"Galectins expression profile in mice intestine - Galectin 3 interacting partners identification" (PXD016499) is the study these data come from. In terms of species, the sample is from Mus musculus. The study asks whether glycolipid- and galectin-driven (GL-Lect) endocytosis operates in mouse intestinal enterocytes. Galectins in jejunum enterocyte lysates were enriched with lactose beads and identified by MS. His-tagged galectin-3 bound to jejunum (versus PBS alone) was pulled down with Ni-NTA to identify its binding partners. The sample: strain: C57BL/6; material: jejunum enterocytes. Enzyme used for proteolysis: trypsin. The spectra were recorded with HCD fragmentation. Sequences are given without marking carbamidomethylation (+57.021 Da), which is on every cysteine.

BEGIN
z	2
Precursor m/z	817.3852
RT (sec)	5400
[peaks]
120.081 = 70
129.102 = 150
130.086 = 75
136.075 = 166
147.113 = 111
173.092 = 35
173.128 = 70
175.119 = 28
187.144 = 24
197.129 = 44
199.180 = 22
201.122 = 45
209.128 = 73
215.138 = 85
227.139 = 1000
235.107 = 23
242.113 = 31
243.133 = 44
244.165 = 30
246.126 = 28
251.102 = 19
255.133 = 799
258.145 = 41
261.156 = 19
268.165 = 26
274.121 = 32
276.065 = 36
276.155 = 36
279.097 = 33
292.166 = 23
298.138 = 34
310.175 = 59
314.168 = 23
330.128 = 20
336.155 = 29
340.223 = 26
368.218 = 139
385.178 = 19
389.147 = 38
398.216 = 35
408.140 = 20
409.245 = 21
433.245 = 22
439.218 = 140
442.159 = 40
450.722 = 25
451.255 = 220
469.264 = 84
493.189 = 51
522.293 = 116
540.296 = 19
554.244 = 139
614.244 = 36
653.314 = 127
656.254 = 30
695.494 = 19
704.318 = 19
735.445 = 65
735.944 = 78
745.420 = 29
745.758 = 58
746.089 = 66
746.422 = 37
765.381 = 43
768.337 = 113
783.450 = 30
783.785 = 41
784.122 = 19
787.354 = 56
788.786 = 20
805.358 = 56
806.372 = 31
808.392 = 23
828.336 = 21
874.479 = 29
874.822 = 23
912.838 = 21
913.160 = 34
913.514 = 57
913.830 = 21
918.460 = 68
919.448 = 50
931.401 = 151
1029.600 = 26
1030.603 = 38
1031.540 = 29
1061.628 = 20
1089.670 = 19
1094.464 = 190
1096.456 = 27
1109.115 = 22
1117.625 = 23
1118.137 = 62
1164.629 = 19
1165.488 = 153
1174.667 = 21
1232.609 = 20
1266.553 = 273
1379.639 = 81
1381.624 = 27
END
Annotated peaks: 147.113 = y_1 +K, 276.155 = y_2 +E, 439.218 = y_3 +Y, 554.244 = y_4 +D, 653.314 = y_5 +V, 768.337 = y_6 +D, 931.401 = y_7 +Y, 1094.464 = y_8 +Y, 1266.553 = y_10 +TA, 1379.639 = y_11 +L, 255.133 = b_2 +(+26)-DL, 368.218 = b_3 +L, 469.264 = b_4 +T, 540.296 = b_5 +A, 129.102 = y_1-H2O, 130.086 = y_1-NH3, 258.145 = y_2-H2O, 451.255 = b_4-H2O, 522.293 = b_5-H2O, 227.139 = a_2, 340.223 = a_3, 173.092 = int. TA, 187.144 = int. LT-CO, 197.129 = int. LT-H2O, 215.138 = int. LT, 235.107 = int. AY, 251.102 = int. YD-CO, 279.097 = int. YD, 330.128 = int. DVD, 336.155 = int. TAY, 408.140 = int. DYE, 442.159 = int. YYD, 493.189 = int. YDVD, 136.075 = immonium Y
Candidates:
1) (+26)-DLLTAYYDVDYEK, 0.85
Calculated mass: 1632.7559 Da
Matched intensity: 65%
Bonds covered: 11 of 12
Protein match: Protein disulfide-isomerase A3 (Pdia3, P27773)
Residues: 259-271
Organism: Mus musculus
Neutral mass: 1632.756 Da
Stretches of unproven order: D1-L2